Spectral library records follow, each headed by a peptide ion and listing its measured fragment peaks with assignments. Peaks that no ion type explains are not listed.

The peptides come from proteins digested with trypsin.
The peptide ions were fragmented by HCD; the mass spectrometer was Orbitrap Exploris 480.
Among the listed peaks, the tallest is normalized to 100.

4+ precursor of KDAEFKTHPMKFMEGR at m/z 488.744
102.055|61 = E immonium
104.053|22 = M immonium
110.071|48 = H immonium
120.081|69 = F immonium
175.119|24 = y1
232.140|24 = y2
361.183|35 = y3
470.728|15 = b8-17^2+
479.244|35 = b8^2+
484.487|79 = prec-17^4+
484.737|100 = prec-17^4+ iso1
492.221|39 = y4
498.242|70 = y8^2+
503.589|16 = y12^3+
570.282|30 = y14^3+
608.624|52 = y15^3+
617.293|18 = y10^2+
767.386|34 = y6
995.482|23 = y8
How sure: 99%